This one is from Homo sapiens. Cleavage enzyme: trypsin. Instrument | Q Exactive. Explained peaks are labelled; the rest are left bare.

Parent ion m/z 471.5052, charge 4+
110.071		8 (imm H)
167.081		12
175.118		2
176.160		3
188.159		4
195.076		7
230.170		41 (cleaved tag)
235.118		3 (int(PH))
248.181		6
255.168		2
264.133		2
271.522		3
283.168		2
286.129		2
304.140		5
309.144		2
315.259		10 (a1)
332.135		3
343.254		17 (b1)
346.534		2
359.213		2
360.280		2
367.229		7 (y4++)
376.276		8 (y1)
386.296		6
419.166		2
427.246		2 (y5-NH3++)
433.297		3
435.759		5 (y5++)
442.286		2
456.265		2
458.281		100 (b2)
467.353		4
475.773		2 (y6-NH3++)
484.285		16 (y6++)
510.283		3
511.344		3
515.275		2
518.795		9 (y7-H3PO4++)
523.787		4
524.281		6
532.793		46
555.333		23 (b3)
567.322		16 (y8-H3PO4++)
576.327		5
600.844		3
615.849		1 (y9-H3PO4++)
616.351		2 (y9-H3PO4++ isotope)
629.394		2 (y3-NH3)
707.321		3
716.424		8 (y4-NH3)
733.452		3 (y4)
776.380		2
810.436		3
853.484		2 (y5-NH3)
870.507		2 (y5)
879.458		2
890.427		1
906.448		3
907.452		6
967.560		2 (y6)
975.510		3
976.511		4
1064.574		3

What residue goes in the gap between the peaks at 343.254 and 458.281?
Delta = 115.027; match: aspartate (D) (residue mass 115.027).

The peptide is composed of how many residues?
12 residues.

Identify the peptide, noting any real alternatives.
{"[+229.1629]-LDPPPS[+79.9663]PHSNRK[+229.1629]": "99%"}

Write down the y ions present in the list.
y1, y4, y5 and y6.

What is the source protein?
Arf-GAP with GTPase, ANK repeat and PH domain-containing protein 3 (AGAP3, Q96P47), residues 533 to 544.

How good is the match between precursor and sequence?
Computed m/z 471.5040, giving +2.6 ppm error.

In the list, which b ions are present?
b1, b2 and b3.